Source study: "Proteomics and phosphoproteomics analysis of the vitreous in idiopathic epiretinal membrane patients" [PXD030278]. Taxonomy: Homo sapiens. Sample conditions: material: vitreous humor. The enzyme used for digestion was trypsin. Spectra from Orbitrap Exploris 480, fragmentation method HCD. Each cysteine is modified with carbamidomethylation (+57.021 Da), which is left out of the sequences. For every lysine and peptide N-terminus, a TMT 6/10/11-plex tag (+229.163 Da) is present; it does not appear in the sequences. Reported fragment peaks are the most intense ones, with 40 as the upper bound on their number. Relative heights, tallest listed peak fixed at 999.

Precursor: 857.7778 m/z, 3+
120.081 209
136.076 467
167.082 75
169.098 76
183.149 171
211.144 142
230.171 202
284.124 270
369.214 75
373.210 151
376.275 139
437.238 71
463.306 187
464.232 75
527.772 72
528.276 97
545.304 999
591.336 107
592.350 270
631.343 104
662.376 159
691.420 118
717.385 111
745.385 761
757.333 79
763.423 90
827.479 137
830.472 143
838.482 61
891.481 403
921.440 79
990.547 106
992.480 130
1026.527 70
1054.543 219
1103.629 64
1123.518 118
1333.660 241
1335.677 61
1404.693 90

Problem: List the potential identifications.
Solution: M[Oxidation]LTATQYIAPLMANFDPSVSR (0.99)

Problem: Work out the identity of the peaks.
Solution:
y5	545.304
y8	921.440
y9	992.480
y10	1123.518
y12	1333.660
y13	1404.693
b3	591.336
b4	662.376
b5	763.423
b6	891.481
b7	1054.543
y5-NH3	528.276
b6-CH4SO	827.479
b7-CH4SO	990.547
b8-CH4SO	1103.629
internal AP	169.098
internal PL-CO	183.149
internal PL	211.144
imm F	120.081
imm Y	136.076
whole tag	230.171

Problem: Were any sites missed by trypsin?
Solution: Zero.

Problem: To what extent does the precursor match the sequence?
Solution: The calculated m/z is 857.7765, so the error is +1.6 ppm.

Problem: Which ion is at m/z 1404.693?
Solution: That's y13 at m/z 1404.693, in other words the last 13 residues (APLMANFDPSVSR), charge 1+.

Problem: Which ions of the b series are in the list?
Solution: b3, b4, b5, b6 and b7.